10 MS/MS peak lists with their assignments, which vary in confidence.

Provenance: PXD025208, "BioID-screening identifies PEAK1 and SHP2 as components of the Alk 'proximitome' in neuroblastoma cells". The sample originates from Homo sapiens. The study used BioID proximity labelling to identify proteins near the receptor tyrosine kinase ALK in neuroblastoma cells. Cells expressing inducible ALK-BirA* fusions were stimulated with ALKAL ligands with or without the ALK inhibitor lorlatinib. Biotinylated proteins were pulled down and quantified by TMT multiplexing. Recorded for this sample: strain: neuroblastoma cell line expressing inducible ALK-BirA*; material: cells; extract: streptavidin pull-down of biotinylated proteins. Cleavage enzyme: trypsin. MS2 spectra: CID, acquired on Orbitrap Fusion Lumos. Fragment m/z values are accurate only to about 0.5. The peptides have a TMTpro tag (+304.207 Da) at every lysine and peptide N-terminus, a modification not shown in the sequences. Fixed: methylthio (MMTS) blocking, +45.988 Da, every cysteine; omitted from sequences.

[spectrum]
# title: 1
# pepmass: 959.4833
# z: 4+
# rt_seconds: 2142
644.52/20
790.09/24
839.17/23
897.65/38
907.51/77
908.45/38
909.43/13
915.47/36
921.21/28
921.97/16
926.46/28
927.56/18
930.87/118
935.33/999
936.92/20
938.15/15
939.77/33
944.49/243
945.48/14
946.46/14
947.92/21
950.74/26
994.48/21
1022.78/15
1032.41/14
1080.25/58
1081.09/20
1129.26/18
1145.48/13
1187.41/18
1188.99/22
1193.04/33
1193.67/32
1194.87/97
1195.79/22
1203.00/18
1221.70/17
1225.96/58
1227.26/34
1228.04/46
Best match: GSQNSSEHRPPASSTSEDVKAS[Phospho]PSSANK
Conf.: fair, 65%
Close rivals: something else [speculative, 35%]
Precursor neutral mass: 3833.904 Da
Fragment ions: 907.51 (y6+), 994.48 (b7+), 644.52 (b9++), 1080.25 (b18++), 944.49 (b22-H3PO4+++), 935.33 (precursor-H3PO4++++), 908.45 (y6+ M+1)

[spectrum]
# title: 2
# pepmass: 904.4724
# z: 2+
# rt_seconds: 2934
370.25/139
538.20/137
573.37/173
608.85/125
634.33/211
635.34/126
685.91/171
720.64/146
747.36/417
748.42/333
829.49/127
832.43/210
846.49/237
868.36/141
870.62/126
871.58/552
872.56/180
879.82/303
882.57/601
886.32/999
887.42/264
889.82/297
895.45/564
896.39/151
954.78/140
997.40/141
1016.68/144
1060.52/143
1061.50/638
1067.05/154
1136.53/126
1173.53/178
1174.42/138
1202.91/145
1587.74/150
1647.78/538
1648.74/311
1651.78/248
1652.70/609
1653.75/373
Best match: SGGQLPSLQ[Deamidated]EETTR
Conf.: tentative, 55%
Close rivals: something else [tentative, 45%]
Precursor neutral mass: 1806.930 Da
Fragment ions: 1061.50 (y9+), 634.33 (b4+), 747.36 (b5+), 1173.53 (b9+), 895.45 (precursor-H2O++)

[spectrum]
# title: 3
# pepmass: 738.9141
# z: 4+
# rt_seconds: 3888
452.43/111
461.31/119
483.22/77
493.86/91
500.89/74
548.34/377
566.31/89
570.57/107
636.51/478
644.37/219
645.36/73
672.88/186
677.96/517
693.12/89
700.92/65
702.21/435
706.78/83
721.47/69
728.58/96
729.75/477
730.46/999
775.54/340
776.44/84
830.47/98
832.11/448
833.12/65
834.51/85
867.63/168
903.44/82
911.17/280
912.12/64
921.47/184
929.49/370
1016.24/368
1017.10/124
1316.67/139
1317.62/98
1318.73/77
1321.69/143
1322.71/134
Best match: TVQSNSPISALAPTGKEEGLSTR with an M+1 precursor
Conf.: good, 90%
Close rivals: nothing close
Molecular formula: C114[13C]14H217N31[15N]4O43; Precursor neutral mass: 2951.627 Da (M+1 peak)
Fragment ions: 493.86 (y11+++), 775.54 (y12++), 832.11 (y13++), 867.63 (y14++), 911.17 (y15++), 1016.24 (y17++), 677.96 (y17+++), 706.78 (y18+++), 834.51 (b5+), 921.47 (b6+), 566.31 (b8++), 702.21 (b11++), 644.37 (y6-H2O+), 700.92 (y18-H2O+++), 903.44 (b6-H2O+), 693.12 (b11-H2O++), 728.58 (b12-H2O++)

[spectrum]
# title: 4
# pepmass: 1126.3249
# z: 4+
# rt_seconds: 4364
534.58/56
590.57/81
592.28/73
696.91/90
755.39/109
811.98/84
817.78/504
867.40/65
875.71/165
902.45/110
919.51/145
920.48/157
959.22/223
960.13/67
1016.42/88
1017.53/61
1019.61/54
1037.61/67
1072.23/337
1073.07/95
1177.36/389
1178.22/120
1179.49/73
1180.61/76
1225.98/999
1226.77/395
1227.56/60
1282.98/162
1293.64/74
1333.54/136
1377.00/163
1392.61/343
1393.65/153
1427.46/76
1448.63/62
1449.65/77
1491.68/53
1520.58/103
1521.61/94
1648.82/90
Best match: GDDYFNYNVQQTSTNPPLPEPGYFTKPPIAAHASR with an M+1 precursor
Conf.: good, 85%
Close rivals: something else [speculative, 15%]
Molecular formula: C192[13C]14H304N48[15N]4O61; Precursor neutral mass: 4501.270 Da (M+1 peak)
Fragment ions: 919.51 (y9+), 959.22 (y15++), 1072.23 (y17++), 1177.36 (y19++), 1225.98 (y20++), 817.78 (y20+++), 1282.98 (y21++), 1333.54 (y22++), 1377.00 (y23++), 1427.46 (y24++), 1491.68 (y25++), 1037.61 (y26+++), 592.28 (b3+), 755.39 (b4+), 902.45 (b5+), 1016.42 (b6+), 1179.49 (b7+), 590.57 (b7++), 1293.64 (b8+), 1392.61 (b9+), 696.91 (b9++), 1520.58 (b10+), 1648.82 (b11+), 875.71 (b12++), 1017.53 (b6+ M+1), 1393.65 (b9+ M+1), 1521.61 (b10+ M+1)

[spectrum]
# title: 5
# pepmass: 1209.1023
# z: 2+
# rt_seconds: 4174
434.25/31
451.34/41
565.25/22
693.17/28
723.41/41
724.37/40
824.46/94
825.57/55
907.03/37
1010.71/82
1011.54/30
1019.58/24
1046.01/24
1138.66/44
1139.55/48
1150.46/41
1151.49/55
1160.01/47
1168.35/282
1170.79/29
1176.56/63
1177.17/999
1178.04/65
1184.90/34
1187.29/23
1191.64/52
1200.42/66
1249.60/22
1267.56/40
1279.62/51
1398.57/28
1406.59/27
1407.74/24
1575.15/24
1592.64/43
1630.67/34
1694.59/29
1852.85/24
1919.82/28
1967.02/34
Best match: EM[Oxidation]QYFMQQWTGTNK with an M+1 precursor
Conf.: tentative, 60%
Close rivals: EMQYFM[Oxidation]QQWTGTNK with an M+1 precursor [speculative, 30%]
Precursor neutral mass: 2416.190 Da (M+1 peak)
Fragment ions (first sequence): 451.34 (y1+), 565.25 (y2+), 723.41 (y4+), 824.46 (y5+), 1010.71 (y6+), 1138.66 (y7+), 1019.58 (b5+), 1150.46 (b6+), 1406.59 (b8+), 1592.64 (b9+), 1249.60 (y8-NH3+), 825.57 (y5+ M+1), 1011.54 (y6+ M+1), 1407.74 (b8+ M+1)

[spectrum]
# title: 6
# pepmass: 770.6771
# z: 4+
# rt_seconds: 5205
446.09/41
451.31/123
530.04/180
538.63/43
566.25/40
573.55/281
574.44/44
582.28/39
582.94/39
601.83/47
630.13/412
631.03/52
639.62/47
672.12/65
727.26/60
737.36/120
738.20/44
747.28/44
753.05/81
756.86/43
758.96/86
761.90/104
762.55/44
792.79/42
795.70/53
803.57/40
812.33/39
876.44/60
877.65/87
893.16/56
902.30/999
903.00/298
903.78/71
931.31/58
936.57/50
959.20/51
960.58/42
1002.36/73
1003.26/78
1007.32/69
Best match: ITELESVSLPTPEIQSDFLHSK with an M+1 precursor
Conf.: tentative, 45%
Close rivals: something else [tentative, 55%]
Precursor neutral mass: 3078.679 Da (M+1 peak)
Fragment ions: 451.31 (y1+), 902.30 (y13++)

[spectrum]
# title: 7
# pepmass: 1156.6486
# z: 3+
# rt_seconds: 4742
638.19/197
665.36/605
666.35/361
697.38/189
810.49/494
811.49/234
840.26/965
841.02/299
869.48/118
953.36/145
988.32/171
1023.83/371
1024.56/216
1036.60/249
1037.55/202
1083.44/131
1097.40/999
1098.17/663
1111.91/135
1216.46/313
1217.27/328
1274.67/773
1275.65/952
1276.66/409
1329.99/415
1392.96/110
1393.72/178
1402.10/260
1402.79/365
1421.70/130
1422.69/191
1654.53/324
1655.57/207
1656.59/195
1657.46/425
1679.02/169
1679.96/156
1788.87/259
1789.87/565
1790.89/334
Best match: GSTFLPEPLKPQAAFPPQSSLPPPAQ[Deamidated]R
Conf.: tentative, 40%
Close rivals: GSTFLPEPLKPQ[Deamidated]AAFPPQSSLPPPAQR [speculative, 20%]; GSTFLPEPLKPQAAFPPQ[Deamidated]SSLPPPAQR [speculative, 10%]; something else [speculative, 30%]
Precursor neutral mass: 3466.924 Da
Fragment ions (first sequence): 666.35 (y6+), 953.36 (y9+), 1275.65 (y12+), 1422.69 (y13+), 1789.87 (y17+), 1111.91 (y18++), 1216.46 (y20++), 1329.99 (y22++), 697.38 (b4+), 810.49 (b5+), 1036.60 (b7+), 1679.02 (b10+), 840.26 (b10++), 988.32 (b13++), 1023.83 (b14++), 1097.40 (b15++), 1402.10 (b21++), 1392.96 (b21-H2O++), 811.49 (b5+ M+1), 1037.55 (b7+ M+1), 1276.66 (y12+ M+1), 1679.96 (b10+ M+1), 1790.89 (y17+ M+1)

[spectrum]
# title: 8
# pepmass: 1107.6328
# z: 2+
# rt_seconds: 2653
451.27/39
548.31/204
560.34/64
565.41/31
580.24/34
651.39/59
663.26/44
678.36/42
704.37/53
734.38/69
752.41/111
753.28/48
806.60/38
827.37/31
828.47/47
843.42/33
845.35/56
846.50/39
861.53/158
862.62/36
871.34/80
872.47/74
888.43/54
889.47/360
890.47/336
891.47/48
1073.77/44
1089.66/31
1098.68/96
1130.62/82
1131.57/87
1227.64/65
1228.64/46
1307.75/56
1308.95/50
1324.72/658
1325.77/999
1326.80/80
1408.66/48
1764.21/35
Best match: SSTATHPPGPAVQLNK with an M+1 precursor
Conf.: firm, 99%
Close rivals: nothing close
Molecular formula: C85[13C]14H163N23[15N]4O29; Precursor neutral mass: 2213.251 Da (M+1 peak)
Fragment ions: 565.41 (y2+), 678.36 (y3+), 806.60 (y4+), 1073.77 (y7+), 1130.62 (y8+), 1227.64 (y9+), 1324.72 (y10+), 580.24 (b3+), 651.39 (b4+), 752.41 (b5+), 889.47 (b6+), 704.37 (b12++), 548.31 (y2-NH3+), 888.43 (y5-NH3+), 1307.75 (y10-NH3+), 734.38 (b5-H2O+), 871.34 (b6-H2O+), 861.53 (a6+), 753.28 (b5+ M+1), 1228.64 (y9+ M+1)

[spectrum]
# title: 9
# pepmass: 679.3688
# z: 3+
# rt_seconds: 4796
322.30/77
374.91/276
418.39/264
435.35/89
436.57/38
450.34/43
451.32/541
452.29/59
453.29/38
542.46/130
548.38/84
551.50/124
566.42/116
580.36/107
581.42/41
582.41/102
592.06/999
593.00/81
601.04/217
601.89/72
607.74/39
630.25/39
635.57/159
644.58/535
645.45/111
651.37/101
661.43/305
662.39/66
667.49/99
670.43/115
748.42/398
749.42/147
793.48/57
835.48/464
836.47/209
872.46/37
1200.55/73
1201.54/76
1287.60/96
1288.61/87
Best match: LSCFAQTVSPAEK with an M+1 precursor
Conf.: firm, 99%
Close rivals: nothing close
Molecular formula: C77[13C]14H149N17[15N]4O26S2; Precursor neutral mass: 2035.085 Da (M+1 peak)
Fragment ions: 451.32 (y1+), 580.36 (y2+), 651.37 (y3+), 748.42 (y4+), 374.91 (y4++), 835.48 (y5+), 582.41 (y8++), 872.46 (b5+), 551.50 (b7++), 1200.55 (b8+), 601.04 (b8++), 1287.60 (b9+), 644.58 (b9++), 542.46 (b7-H2O++), 592.06 (b8-H2O++), 635.57 (b9-H2O++), 418.39 (b1+ or y5++), 452.29 (y1+ M+1), 581.42 (y2+ M+1), 749.42 (y4+ M+1), 836.47 (y5+ M+1), 1288.61 (b9+ M+1)

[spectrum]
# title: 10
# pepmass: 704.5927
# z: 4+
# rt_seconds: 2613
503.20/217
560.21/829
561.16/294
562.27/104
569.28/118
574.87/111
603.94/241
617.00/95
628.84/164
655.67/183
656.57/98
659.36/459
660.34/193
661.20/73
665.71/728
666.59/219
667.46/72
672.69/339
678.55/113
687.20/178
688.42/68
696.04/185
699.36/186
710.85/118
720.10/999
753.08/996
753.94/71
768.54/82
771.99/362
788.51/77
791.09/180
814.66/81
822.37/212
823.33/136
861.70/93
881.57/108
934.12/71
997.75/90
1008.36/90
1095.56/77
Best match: N[Deamidated]NYRNAHSATTWSGQYVGGAEAR
Conf.: speculative, 30%
Close rivals: NNYRN[Deamidated]AHSATTWSGQYVGGAEAR [speculative, 20%]; NNYRNAHSATTWSGQ[Deamidated]YVGGAEAR [speculative, 20%]; NN[Deamidated]YRNAHSATTWSGQYVGGAEAR [speculative, 15%]; something else [speculative, 15%]
Precursor neutral mass: 2814.342 Da
Fragment ions (first sequence): 503.20 (y5+), 560.21 (y6+), 659.36 (y7+), 822.37 (y8+), 861.70 (b12++), 574.87 (b12+++), 997.75 (b15++), 665.71 (b15+++), 720.10 (b16+++), 753.08 (b17+++), 771.99 (b18+++), 814.66 (b20+++), 768.54 (b11++ or y15-H2O++), 561.16 (y6+ M+1), 660.34 (y7+ M+1), 823.33 (y8+ M+1)